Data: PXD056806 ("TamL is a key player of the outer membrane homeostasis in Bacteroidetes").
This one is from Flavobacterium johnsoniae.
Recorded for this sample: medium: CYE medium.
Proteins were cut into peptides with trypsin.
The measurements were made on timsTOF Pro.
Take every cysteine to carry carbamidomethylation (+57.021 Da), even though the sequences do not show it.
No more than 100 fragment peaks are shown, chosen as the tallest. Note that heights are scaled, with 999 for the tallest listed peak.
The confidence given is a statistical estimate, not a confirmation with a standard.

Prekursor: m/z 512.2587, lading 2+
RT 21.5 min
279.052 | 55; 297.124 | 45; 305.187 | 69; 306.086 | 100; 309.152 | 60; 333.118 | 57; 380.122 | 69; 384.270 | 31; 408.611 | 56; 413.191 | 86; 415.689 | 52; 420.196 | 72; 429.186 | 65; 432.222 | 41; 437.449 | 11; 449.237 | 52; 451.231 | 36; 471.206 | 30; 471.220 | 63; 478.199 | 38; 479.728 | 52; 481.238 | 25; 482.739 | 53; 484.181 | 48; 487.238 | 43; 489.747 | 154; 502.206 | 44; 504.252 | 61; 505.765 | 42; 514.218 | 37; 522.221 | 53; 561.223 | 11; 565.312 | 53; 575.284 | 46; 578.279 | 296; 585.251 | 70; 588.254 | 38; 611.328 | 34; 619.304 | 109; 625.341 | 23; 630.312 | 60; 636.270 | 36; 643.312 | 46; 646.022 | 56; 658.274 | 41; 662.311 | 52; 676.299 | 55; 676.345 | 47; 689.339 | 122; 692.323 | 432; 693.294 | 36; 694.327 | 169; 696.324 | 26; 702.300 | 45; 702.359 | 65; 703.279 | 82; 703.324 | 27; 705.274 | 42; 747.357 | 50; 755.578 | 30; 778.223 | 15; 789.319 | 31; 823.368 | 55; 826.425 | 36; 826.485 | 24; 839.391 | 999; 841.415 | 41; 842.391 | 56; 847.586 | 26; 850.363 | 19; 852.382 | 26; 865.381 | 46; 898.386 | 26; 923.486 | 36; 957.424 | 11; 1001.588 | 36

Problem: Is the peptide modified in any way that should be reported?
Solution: No modification to report.

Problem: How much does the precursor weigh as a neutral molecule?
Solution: First m/z − 1.00728, then × 2: 1022.503 Da.

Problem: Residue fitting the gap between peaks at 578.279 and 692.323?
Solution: The interval measures 114.044 and matches asparagine (N), residue mass 114.043.

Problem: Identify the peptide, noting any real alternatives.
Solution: AIFNESGASK
How sure: 99%

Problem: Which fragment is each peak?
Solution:
420.20 y8^2
449.24 y5
575.28 b5
578.28 y6
662.31 b6
692.32 y7
839.39 y8